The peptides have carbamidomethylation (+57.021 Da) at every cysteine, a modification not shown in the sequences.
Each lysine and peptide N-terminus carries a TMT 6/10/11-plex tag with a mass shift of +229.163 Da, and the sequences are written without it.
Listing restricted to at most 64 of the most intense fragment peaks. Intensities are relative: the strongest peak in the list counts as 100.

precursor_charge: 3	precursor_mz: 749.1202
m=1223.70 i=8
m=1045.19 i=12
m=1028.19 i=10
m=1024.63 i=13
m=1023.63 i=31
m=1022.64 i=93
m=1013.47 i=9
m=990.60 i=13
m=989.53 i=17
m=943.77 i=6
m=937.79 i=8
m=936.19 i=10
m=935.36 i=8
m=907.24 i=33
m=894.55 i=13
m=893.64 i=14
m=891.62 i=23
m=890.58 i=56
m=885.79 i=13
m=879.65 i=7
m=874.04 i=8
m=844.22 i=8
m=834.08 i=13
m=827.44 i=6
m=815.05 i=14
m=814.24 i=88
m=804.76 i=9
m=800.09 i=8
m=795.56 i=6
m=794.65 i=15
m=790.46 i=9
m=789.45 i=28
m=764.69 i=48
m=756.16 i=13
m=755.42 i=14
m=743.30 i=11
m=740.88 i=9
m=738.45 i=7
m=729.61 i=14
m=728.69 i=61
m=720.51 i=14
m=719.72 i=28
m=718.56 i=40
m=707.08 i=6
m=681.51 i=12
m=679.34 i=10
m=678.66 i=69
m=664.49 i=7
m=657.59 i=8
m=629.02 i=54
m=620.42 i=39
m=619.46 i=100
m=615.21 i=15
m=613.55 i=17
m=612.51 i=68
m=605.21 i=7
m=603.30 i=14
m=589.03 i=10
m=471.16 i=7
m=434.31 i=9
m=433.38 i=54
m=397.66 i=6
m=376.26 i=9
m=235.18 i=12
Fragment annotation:
- y1+ +K, 376.26
- y2+ +G, 433.38
- y3+ +W, 619.46
- y4+ +V, 718.56
- y5+ +A, 789.45
- y6+ +T, 890.58
- y7+ +V, 989.53
- y9+ +PH, 1223.70
- y9++, 612.51
- b3+ +LAG, 471.16
- b5+ +PI, 681.51
- b6+ +I, 794.65
- b7+ +V, 893.64
- b8+ +E, 1022.64
- b10++ +PH, 629.02
- b11++ +V, 678.66
- b13++ +TA, 764.69
- b14++ +V, 814.24
- b15++ +W, 907.24
- b5-NH3+, 664.49
- p-H2O+++, 743.30
- y2+ isotope, 434.31
- y3+ isotope, 620.42
- y5+ isotope, 790.46
- b6+ isotope, 795.56
- y6+ isotope, 891.62
- y7+ isotope, 990.60
- b8+ isotope, 1023.63
Sequence: LAGPIIVEPHVTAVWGK
Chance of being right: 0.99
Could also be: none close
Precursor mass error: -0.5 ppm | Intensity explained: 68% | Cleavages seen: 12 of 16 | Source protein: Nectin-3 (NECTIN3, Q9NQS3) | Protein positions: 56-72 | Specificity: one end was not made by the enzyme | Order not shown by the fragments: L1-G3, P4-I5, P9-H10

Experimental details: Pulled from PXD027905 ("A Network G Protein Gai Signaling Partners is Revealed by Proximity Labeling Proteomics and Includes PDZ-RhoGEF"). The sample was obtained from Homo sapiens. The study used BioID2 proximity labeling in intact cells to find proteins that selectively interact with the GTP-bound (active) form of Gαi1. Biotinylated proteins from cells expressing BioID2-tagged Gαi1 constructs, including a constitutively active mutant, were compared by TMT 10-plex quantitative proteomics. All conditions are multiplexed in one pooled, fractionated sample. Digestion enzyme: trypsin. Note that the data were acquired on Orbitrap Fusion with CID fragmentation. MS2 resolution: low (0.5 m/z tolerance).